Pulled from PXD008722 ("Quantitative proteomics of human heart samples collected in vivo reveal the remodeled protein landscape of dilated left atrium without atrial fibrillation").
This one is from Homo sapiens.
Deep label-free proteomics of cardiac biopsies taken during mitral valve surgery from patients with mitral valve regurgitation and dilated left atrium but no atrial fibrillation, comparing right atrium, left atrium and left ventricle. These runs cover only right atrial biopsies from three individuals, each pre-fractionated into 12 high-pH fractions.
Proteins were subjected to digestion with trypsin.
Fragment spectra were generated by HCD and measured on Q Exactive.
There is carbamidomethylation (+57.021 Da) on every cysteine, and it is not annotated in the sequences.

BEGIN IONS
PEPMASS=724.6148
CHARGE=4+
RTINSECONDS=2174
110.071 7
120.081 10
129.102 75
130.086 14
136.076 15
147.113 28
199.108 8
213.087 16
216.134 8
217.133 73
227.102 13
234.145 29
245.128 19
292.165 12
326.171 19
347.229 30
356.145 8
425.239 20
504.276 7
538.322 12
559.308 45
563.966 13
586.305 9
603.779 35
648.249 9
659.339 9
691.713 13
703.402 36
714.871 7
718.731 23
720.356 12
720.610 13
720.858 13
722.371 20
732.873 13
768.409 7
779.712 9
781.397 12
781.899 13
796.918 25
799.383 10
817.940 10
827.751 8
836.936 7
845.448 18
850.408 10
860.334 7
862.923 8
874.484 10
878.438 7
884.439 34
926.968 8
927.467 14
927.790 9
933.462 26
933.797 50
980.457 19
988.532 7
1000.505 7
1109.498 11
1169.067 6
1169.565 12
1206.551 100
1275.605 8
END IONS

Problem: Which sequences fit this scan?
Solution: PFGNTHNKFKLNYKPEEEYPDLSK [0.99]

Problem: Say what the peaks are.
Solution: 147.113 [y1], 234.145 [y2], 347.229 [y3], 559.308 [y5], 722.371 [y6], 980.457 [y8], 1109.498 [y9], 1206.551 [y10], 603.779 [y10^2], 862.923 [y14^2], 926.968 [y15^2], 1000.505 [y16^2], 884.439 [y22^3], 933.462 [y23^3], 245.128 [b2], 586.305 [b10^2], 781.397 [b13^2], 845.448 [b14^2], 563.966 [b14^3], 1169.067 [b19^2], 779.712 [b19^3], 850.408 [b21^3], 129.102 [y1-H2O], 130.086 [y1-NH3], 216.134 [y2-H2O], 836.936 [b14-NH3^2], 217.133 [a2], 720.356 [p-NH3^4], 199.108 [int. PE-CO], 213.087 [int. PD], 227.102 [int. PE], 292.165 [int. YK], 326.171 [int. PDL], 356.145 [int. PEE], 648.249 [int. PEEEY], 110.071 [imm. H], 120.081 [imm. F], 136.076 [imm. Y], 720.610 [p-NH3^4 iso1], 720.858 [p-NH3^4 iso2], 781.899 [b13^2 iso1], 927.467 [y15^2 iso1], 933.797 [y23^3 iso1], 1169.565 [b19^2 iso1]

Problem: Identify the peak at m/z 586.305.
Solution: The ion observed at m/z 586.305 is b10^2. It represents the first 10 residues (PFGNTHNKFK), charge 2+.

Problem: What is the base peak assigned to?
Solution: Peak m/z 1206.551 -> y10: the last 10 residues (PEEEYPDLSK), charge 1+.